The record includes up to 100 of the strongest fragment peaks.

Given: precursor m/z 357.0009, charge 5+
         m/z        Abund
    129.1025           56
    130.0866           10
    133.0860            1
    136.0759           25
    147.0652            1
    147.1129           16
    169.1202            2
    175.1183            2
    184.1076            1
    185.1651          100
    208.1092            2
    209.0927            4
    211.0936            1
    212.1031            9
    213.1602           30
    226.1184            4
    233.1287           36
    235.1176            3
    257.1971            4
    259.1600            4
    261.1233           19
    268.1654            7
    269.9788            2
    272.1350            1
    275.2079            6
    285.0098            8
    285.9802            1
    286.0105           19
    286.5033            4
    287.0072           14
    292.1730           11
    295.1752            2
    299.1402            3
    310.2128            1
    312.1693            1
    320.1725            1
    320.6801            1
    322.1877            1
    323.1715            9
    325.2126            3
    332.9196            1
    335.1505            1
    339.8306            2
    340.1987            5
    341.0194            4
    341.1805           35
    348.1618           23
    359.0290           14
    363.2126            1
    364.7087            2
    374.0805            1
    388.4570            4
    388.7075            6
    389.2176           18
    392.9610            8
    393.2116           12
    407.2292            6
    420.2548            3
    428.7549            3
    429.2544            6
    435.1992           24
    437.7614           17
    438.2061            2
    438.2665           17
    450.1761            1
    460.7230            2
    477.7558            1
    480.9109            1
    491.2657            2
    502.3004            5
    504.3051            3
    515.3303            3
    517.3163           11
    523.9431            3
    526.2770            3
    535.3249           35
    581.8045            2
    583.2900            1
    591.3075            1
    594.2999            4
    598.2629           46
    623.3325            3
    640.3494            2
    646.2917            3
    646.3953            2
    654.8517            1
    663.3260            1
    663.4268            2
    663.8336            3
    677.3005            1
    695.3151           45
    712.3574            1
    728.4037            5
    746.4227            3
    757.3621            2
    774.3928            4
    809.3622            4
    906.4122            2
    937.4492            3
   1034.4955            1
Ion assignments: [(129.1025, "y(1)-H2O"), (130.0866, "y(1)-NH3"), (136.0759, "Imm-Y"), (147.1129, "y(1)"), (185.1651, "a(2)"), (213.1602, "b(2)"), (257.1971, "y(2)-H2O"), (268.1654, "y(4)++"), (275.2079, "y(2)"), (292.1730, "y(7)+++"), (310.2128, "b(3)"), (340.1987, "int(PNK)"), (389.2176, "int(KPY)"), (435.1992, "int(YRD)"), (437.7614, "y(7)++"), (438.2665, "y(3)"), (491.2657, "y(11)+++"), (517.3163, "y(4)-H2O"), (535.3249, "y(4)"), (598.2629, "int(YYRD)"), (646.3953, "y(5)-NH3"), (654.8517, "y(10)++"), (695.3151, "int(PYYRD)")]
Proposed sequence: IVPYYRDPNKPYKK
Match probability: 0.99
Modifications: none; Molecular formula: C85H129N21O21; Monoisotopic mass: 1779.9672 Da; Precursor mass error: +0.5 ppm; Explained intensity: 57%; Protein: Chondroitin sulfate glucuronyltransferase (CHPF2, Q9P2E5); Order not shown by the fragments: I1-V2, Y5-D7, P8-K10

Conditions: The sample is from Homo sapiens. Proteins were digested with trypsin. The experiment used HCD for fragmentation.